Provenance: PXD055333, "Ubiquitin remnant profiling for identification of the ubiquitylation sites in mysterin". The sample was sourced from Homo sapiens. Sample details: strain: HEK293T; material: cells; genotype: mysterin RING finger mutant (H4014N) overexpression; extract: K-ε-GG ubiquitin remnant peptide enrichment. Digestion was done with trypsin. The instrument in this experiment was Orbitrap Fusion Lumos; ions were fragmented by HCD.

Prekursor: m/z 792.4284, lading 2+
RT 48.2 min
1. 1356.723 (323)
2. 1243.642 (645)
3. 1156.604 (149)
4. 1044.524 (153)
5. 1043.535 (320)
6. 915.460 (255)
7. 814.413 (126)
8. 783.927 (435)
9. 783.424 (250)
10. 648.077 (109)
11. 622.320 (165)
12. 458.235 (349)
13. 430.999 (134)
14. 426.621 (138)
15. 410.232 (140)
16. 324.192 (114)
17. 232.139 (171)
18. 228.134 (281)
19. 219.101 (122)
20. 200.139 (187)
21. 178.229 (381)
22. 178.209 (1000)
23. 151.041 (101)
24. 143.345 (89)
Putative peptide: QVISLQTK(+114.04)NPEGR
Confidence in the match: 0.99
Other possibilities: none
Chemical formula: C66H114N22O23; Calculated monoisotopic mass: 1582.8427 Da; Share of listed intensity explained: 56%; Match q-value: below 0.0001; Protein: DNA mismatch repair protein Msh6 (MSH6, P52701); Protein's organism: Homo sapiens; Precursor neutral mass: 1582.842 Da; Residues the ladder does not order: Q1-V2, L5-Q6, K8-N9, P10-E11, G12-R13
Annotation:
1. 1356.723 (323) y11
2. 1243.642 (645) y10
3. 1156.604 (149) y9
4. 1044.524 (153) ?
5. 1043.535 (320) ?
6. 915.460 (255) y7
7. 814.413 (126) y6
8. 783.927 (435) parent-H2O²⁺ 13C
9. 783.424 (250) parent-H2O²⁺
10. 648.077 (109) ?
11. 622.320 (165) y10²⁺
12. 458.235 (349) y4
13. 430.999 (134) ?
14. 426.621 (138) ?
15. 410.232 (140) ?
16. 324.192 (114) b3-NH3
17. 232.139 (171) y2
18. 228.134 (281) b2
19. 219.101 (122) ?
20. 200.139 (187) a2
21. 178.229 (381) ?
22. 178.209 (1000) ?
23. 151.041 (101) ?
24. 143.345 (89) ?